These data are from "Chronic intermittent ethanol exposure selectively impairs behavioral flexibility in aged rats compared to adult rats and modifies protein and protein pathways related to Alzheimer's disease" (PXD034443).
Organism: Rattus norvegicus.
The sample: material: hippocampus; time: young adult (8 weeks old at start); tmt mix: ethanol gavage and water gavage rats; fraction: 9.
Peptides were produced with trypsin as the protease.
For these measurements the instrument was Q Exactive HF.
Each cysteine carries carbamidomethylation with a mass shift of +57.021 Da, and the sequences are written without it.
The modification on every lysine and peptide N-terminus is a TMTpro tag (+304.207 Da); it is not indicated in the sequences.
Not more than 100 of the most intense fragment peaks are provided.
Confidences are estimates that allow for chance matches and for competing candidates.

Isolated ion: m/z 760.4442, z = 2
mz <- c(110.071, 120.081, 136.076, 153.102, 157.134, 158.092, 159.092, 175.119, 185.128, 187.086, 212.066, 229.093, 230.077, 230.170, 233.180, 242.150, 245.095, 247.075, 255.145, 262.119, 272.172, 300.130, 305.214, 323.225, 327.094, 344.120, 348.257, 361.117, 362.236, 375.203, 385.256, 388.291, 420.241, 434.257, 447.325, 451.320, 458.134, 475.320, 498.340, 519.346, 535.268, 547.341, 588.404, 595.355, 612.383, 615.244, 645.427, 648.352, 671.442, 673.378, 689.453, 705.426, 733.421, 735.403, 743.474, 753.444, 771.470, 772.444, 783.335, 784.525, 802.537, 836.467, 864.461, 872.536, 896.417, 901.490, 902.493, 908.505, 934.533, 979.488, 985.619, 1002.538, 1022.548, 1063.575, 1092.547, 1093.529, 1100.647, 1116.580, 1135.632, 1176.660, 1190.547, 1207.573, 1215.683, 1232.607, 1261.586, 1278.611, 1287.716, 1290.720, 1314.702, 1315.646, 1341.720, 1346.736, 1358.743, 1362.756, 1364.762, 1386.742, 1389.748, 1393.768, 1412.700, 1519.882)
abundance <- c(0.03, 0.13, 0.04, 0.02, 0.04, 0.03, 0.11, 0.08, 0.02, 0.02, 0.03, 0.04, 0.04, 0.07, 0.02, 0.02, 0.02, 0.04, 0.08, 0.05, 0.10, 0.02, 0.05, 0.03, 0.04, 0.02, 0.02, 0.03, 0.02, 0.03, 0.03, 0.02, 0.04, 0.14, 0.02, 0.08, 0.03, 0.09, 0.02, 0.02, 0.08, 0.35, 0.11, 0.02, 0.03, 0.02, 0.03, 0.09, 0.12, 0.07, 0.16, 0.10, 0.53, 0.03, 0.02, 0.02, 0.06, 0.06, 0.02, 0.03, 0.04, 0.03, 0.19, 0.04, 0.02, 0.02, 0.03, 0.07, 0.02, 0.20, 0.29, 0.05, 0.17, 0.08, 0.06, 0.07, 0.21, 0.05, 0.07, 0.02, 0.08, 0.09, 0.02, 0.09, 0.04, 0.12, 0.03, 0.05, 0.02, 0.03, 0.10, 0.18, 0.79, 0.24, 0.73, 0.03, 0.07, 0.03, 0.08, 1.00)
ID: DDLIFNIIPR
Reliability: 99%
Other contenders: none found
Mods: only the fixed ones | Calculated mass: 1518.8731 Da | Share of listed intensity explained: 28% | Bonds covered: 8 of 9 | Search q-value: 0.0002 | Order not fixed by the main ion series: I4-F5
Peak identities: Imm-F at 120.081 | y1-NH3 at 158.092 | y1 at 175.119 | y2-NH3 at 255.145 | y2 at 272.172 | tag ion at 305.214 | y3 at 385.256 | b1 at 420.241 | y4 at 498.340 | b2 at 535.268 | y5-NH3 at 595.355 | y5 at 612.383 | b3 at 648.352 | y7 at 872.536 | b5 at 908.505 | y8 at 985.619 | b6 at 1022.548 | y9 at 1100.647 | b7 at 1135.632 | parent at 1519.882